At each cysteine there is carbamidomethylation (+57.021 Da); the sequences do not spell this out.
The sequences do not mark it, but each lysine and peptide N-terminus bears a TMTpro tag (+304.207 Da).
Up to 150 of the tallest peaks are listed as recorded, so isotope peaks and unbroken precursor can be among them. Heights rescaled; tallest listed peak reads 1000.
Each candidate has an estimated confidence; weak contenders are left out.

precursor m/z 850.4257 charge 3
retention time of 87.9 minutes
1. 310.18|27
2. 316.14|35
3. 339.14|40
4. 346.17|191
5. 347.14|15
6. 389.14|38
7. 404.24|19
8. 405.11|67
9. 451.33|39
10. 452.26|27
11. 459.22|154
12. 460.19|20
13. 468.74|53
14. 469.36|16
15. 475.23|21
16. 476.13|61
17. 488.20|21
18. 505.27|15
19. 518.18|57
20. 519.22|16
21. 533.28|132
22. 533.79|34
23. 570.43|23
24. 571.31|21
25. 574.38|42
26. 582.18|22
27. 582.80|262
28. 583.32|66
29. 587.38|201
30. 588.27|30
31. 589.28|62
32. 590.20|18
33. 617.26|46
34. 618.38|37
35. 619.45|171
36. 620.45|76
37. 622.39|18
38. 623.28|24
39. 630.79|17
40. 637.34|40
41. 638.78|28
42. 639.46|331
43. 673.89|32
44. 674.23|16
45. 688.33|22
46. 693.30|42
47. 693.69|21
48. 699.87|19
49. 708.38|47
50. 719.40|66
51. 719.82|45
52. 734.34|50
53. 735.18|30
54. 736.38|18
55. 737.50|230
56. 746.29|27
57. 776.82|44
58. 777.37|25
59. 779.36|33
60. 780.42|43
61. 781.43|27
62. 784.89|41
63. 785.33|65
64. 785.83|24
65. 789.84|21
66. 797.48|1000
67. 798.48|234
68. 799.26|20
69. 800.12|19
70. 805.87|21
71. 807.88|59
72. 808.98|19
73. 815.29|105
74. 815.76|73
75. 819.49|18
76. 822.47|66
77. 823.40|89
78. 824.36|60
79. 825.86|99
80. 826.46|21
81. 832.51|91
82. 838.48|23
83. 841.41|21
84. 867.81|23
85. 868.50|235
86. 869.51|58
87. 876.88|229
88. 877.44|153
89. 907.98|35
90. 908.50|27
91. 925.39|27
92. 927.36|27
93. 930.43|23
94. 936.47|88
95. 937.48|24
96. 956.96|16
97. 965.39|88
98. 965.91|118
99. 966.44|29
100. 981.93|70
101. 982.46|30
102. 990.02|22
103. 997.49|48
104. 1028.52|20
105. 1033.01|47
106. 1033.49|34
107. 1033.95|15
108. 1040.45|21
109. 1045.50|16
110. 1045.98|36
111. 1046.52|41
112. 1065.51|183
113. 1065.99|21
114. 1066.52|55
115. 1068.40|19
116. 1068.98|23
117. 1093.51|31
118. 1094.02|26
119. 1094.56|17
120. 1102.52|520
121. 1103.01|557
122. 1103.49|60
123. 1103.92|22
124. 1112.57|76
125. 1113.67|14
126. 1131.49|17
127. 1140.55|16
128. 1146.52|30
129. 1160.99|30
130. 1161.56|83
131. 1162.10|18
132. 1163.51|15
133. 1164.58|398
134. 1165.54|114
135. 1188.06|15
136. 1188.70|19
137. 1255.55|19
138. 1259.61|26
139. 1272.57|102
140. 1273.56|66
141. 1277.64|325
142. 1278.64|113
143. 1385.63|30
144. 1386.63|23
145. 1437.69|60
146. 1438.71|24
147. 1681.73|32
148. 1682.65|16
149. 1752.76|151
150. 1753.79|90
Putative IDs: {"GGSMADLEVLCDEAPIQIGNR": "firm, 99%"}
Chemical formula: C100[13C]7H178N28[15N]2O37S2
Explained intensity: 59%
Bonds covered: 16 of 20
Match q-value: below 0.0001
Taxon: Streptomyces formicae
Observed mass: 2548.255 Da
Order not fixed by the main ion series: G1-G2, S3-M4, G19-R21
Fragment matches: 346.17 is y3, 459.22 is y4, 587.38 is y5, 797.48 is y7, 868.50 is y8, 997.49 is y9, 1112.57 is y10, 1272.57 is y11, 1385.63 is y12, 693.30 is y12 2+, 1065.99 is y19 2+, 637.34 is b4, 708.38 is b5, 823.40 is b6, 936.47 is b7, 1065.51 is b8, 533.28 is b8 2+, 1164.58 is b9, 582.80 is b9 2+, 1277.64 is b10, 639.46 is b10 2+, 1437.69 is b11, 776.82 is b12 2+, 1681.73 is b13, 841.41 is b13 2+, 1752.76 is b14, 876.88 is b14 2+, 925.39 is b15 2+, 981.93 is b16 2+, 1045.98 is b17 2+, 1103.01 is b18 2+, 780.42 is y7-NH3, 1259.61 is b10-H2O, 832.51 is b13-H2O 2+, 460.19 is y4 iso1, 588.27 is y5 iso1, 781.43 is y7-NH3 iso1, 798.48 is y7 iso1, 824.36 is b6 iso1, 869.51 is y8 iso1, 937.48 is b7 iso1, 1113.67 is y10 iso1, 1165.54 is b9 iso1, 1273.56 is y11 iso1, 1278.64 is b10 iso1, 1386.63 is y12 iso1, 1438.71 is b11 iso1, 1682.65 is b13 iso1, 1753.79 is b14 iso1

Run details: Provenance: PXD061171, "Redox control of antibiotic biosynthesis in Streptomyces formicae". The biological material was derived from Streptomyces formicae. Sample details: material: whole-cell biomass; medium: SFM agar; time: 5 days growth. Proteins were subjected to digestion with trypsin. Spectra were recorded on Orbitrap Eclipse using CID fragmentation. Fragments were measured at unit resolution, so match them within 0.5 m/z.